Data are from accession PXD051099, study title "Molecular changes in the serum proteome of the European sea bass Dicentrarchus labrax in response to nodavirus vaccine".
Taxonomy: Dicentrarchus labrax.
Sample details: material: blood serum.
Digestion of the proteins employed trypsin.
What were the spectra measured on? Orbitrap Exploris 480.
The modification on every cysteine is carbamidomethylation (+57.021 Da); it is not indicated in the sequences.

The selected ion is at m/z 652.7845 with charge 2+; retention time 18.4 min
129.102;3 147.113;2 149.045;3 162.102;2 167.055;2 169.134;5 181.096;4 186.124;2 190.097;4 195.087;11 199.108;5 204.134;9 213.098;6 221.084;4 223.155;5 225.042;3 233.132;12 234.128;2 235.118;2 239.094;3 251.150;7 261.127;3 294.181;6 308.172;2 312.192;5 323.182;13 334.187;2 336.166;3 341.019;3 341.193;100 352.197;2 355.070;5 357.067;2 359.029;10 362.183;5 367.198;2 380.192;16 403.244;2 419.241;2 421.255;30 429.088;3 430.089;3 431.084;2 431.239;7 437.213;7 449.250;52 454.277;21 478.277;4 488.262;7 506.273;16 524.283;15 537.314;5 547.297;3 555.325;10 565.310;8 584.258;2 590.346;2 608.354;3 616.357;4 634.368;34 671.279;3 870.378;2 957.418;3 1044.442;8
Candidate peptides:
1. M(ox)ISSAQSCNYK (confidence 0.90)
Calculated mass: 1303.5537 Da
Share of listed intensity explained: 6%
Bond coverage: 5 of 10
Observed mass: 1303.554 Da
Order not shown by the fragments: M1-I2, A5-Q6, S7-Y10
Peak identities: 147.113 (y1), 671.279 (y5), 870.378 (y7), 957.418 (y8), 1044.442 (y9), 261.127 (b2), 129.102 (y1-H2O), 233.132 (a2)